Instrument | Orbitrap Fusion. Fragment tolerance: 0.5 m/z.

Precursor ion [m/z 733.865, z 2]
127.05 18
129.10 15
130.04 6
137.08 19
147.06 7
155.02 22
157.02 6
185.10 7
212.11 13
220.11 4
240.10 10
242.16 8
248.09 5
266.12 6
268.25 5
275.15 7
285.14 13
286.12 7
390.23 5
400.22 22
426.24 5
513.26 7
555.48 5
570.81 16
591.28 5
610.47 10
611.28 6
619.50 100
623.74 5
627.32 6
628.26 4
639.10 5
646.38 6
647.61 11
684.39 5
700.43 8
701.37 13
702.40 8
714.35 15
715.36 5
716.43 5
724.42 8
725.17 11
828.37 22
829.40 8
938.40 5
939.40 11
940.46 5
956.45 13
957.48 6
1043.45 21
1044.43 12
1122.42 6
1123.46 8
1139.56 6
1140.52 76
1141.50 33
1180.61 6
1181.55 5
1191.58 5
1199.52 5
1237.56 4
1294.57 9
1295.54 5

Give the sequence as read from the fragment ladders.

A neutral mass of 1465.715 Da follows from the precursor at m/z 733.865 with charge 2+.

The y ions, taken from the C-terminus, build up from water plus a proton (19.018):
y(n) 185.10: +166.08 = a stretch that the mass alone does not identify
y(n) 242.16: +57.06 = G
y(n) 400.22: +158.06 = a gap that may be A + S, or G + T (this step gives no order)
y(n) 513.26: +113.04 = L/I
y(n) 627.32: +114.06 = N
y(n) 714.35: +87.03 = S
y(n) 828.37: +114.02 = N
y(n) 956.45: +128.08 = K/Q
y(n) 1043.45: +87.00 = S
y(n) 1140.52: +97.07 = P
y(n) 1237.56: +97.04 = P
y(n) 1294.57: +57.01 = G
What is left from the last y ion to MH+: 172.15 = a gap that may be A + T, or D + G (this step gives no order)

Partial sequence: <172.15>GPPS(K/Q)NSNL<158.06>G<166.08>. I and L are not distinguished.

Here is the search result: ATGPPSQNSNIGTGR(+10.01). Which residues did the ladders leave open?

The gap of 172.15 is AT, calculated 172.085.
The gap of 158.06 is GT, calculated 158.069.
The gap of 166.08 is R(+10.01), calculated 166.109.
The whole peptide comes to 1465.715 Da, against 1465.715 measured.

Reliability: 99%
Marked peaks: 185.10 = y(1), 242.16 = y(2), 400.22 = y(4), 513.26 = y(5), 627.32 = y(6), 714.35 = y(7), 828.37 = y(8), 956.45 = y(9), 1043.45 = y(10), 1140.52 = y(11), 570.81 = y(11)^2, 1237.56 = y(12), 619.50 = y(12)^2, 1294.57 = y(13), 938.40 = y(9)-H2O, 939.40 = y(9)-NH3, 1123.46 = y(11)-NH3, 610.47 = y(12)-H2O^2, 155.02 = b(2)-H2O, 212.11 = b(3)-H2O, 715.36 = y(7) M+1, 829.40 = y(8) M+1, 940.46 = y(9)-NH3 M+1, 957.48 = y(9) M+1, 1044.43 = y(10) M+1, 1141.50 = y(11) M+1, 1295.54 = y(13) M+1